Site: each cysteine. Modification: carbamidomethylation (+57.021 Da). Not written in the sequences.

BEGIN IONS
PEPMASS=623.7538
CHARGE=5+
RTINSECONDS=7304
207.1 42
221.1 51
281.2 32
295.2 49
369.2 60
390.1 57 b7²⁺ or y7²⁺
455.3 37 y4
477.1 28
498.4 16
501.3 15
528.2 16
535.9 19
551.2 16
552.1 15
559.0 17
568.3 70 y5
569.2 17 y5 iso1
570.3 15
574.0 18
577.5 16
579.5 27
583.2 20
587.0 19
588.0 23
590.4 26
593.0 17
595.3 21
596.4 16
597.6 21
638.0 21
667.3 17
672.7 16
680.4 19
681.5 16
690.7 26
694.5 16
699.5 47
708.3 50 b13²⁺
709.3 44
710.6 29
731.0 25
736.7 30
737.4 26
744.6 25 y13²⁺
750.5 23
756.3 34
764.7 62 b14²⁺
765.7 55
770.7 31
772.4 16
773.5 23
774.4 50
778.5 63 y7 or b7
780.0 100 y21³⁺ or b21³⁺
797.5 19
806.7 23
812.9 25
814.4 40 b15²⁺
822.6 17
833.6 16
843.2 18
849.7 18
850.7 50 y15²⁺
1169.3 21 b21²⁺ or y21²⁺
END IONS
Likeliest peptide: VAIEHLDK(+8.01)ISDSVLVDIK(+8.01)DTEPLIQTAK(+8.01) (probable)
Modified residues: a heavy SILAC label on K8, a heavy SILAC label on K18 and a heavy SILAC label on K28
Elemental formula: C119[13C]18H232N28[15N]6O46
Calculated monoisotopic mass: 3113.7286 Da
Cleavages seen: 5 of 27
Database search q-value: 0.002
From protein: T-complex protein 1 subunit epsilon (CCT5, P48643)
Protein positions: 143-170
Taxon: Homo sapiens
Neutral mass: 3113.733 Da

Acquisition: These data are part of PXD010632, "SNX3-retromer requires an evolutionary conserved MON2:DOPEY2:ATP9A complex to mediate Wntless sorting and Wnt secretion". organism=Homo sapiens. SILAC-labelled (light/medium/heavy) RPE-1 cells lysed in NP40 buffer; GFP nanotrap immunoisolation; pooled beads eluted in LDS buffer; SDS-PAGE separation; LC-MS/MS on LTQ Orbitrap Velos. Experimental condition: strain: RPE-1; material: cell lysate; extract: GFP nanotrap immunoprecipitation; silac channels: GFP (light), GFP-SNX3 (medium), GFP-SNX12 (heavy). enzyme=trypsin. These are CID spectra acquired on LTQ Orbitrap Velos. Fragments were measured at unit resolution, so match them within 0.5 m/z.